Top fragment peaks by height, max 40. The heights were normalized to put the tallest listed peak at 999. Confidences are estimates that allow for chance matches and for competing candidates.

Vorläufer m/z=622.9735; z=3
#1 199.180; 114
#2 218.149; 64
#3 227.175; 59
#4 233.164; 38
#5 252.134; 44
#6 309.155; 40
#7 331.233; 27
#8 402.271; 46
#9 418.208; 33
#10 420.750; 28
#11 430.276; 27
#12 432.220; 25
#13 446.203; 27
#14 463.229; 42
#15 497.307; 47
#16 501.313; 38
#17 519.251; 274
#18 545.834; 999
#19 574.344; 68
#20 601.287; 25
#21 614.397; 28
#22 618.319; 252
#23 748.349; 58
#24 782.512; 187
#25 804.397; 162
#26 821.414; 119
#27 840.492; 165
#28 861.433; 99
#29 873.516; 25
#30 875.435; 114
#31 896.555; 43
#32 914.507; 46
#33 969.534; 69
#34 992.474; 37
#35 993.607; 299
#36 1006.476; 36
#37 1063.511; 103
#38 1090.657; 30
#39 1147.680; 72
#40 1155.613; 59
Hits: {"FIDKDEIMAWVSQER": "99%"}
Molecular formula: C83H127N21O26S; Calculated monoisotopic mass: 1865.8982 Da; Precursor error: +0.3 ppm; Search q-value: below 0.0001; Precursor neutral mass: 1865.899 Da; Order taken from the database: F1-E6, Q13-R15
Ion assignments: y3 at 432.220; y4 at 519.251; y5 at 618.319; y6 at 804.397; y7 at 875.435; y8 at 1006.476; b6 at 748.349; b7 at 861.433; b8 at 992.474; b9 at 1063.511; a2 at 233.164

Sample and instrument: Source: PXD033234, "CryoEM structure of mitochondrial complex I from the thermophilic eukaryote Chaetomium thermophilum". Taxon: Thermochaetoides thermophila. Sample conditions: material: purified mitochondrial complex I. Protease for the digest: trypsin. Precursors were fragmented using HCD; instrument: Orbitrap Fusion Lumos.